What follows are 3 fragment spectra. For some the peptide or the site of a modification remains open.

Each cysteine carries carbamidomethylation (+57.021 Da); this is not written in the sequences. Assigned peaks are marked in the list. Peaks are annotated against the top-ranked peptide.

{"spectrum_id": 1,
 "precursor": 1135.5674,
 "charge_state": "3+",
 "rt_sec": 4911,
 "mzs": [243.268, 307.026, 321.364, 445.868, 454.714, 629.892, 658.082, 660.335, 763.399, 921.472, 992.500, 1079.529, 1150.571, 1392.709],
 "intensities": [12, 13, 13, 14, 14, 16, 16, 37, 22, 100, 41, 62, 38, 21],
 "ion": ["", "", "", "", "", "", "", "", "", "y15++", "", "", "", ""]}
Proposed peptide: YIDSLGAGEVVAIM(ox)QRLATQYGSRFTPCER
Estimated probability: 20%
Runners-up: QEIVTDPLEQEVNKNVFMGKLNDMVNWGR picked at isotope +1 [10%]

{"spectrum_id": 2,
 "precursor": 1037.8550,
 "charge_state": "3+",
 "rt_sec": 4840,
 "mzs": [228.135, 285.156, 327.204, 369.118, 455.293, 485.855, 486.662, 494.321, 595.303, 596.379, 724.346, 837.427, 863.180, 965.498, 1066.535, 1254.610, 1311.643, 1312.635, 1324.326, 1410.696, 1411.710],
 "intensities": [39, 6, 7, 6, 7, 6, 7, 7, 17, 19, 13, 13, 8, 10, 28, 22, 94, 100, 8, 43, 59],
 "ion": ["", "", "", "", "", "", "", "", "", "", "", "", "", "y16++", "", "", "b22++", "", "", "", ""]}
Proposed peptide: DYASSMEQRIRM(ox)LQQTIEQALLEQGR picked at isotope +1
Estimated probability: 20%
Runners-up: DYASSM(ox)EQRIRMLQQTIEQALLEQGR picked at isotope +1 [15%]

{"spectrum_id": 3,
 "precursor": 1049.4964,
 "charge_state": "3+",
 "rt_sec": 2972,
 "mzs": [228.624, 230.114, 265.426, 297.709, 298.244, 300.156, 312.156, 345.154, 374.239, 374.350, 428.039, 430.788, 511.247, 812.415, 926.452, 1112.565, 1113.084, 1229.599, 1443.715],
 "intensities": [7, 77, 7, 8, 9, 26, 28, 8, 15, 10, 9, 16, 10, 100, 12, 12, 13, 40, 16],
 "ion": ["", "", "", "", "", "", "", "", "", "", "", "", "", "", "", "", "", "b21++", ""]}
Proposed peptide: DEDTADIFTAASRDLDKFLWFIEAN(deam)IE
Estimated probability: 20%
Runners-up: DEDTADIFTAASRDLDKFLWFIEANIE picked at isotope +1 [15%]; EAM(ox)DDDFNTPEAYSALFDLAREVNRLK [10%]

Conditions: The proteins underwent trypsin digestion.